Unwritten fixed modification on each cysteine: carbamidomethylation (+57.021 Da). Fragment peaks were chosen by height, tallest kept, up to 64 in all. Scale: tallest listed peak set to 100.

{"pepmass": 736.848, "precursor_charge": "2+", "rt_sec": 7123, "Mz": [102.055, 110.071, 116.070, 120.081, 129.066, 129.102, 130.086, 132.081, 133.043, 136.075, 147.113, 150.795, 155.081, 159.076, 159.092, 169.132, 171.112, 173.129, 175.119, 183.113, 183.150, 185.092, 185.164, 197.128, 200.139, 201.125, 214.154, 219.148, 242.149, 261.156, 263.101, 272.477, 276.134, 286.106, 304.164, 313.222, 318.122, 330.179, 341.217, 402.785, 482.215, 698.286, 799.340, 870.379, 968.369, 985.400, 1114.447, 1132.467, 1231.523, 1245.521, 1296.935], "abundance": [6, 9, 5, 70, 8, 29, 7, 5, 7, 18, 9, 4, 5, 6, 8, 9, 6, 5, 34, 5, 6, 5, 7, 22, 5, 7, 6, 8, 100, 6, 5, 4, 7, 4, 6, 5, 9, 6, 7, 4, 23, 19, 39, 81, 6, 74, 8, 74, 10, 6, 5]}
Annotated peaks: {"y1 +R": 175.119, "y3 +FC": 482.215, "y5 +SE": 698.286, "y6 +T": 799.340, "y7 +A": 870.379, "y8 +N[+0.9840]": 985.400, "y9 +F": 1132.467, "y10 +V": 1231.523, "b2 +GA": 129.066, "b3 +I": 242.149, "b4 +V": 341.217, "y2-NH3": 318.122, "y8-NH3": 968.369, "y9-H2O": 1114.447, "a3": 214.154, "a4": 313.222, "int. FN[+0.9840]": 263.101, "imm E": 102.055, "imm F": 120.081, "imm C(cam)": 133.043}
Proposed peptide: GAIVFN[+0.9840]ATSEFCR, 0.99
Modified residues: deamidation on N6
Molecular formula: C64H97N17O21S
Calculated monoisotopic mass: 1471.6766 Da
Cleavages seen: 9 of 12
Taxon: Homo sapiens
Measured neutral mass: 1471.681 Da
Order not shown by the fragments: G1-A2, S9-E10, F11-C12

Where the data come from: The sample originates from Homo sapiens. The sample: strain: primary human umbilical vein endothelial cells (HUVEC); material: cells; extract: nuclear protein fraction; treatment: untreated control; method: Q Exactive, data-dependent label-free. Digestion of the proteins employed trypsin. Fragmented using HCD.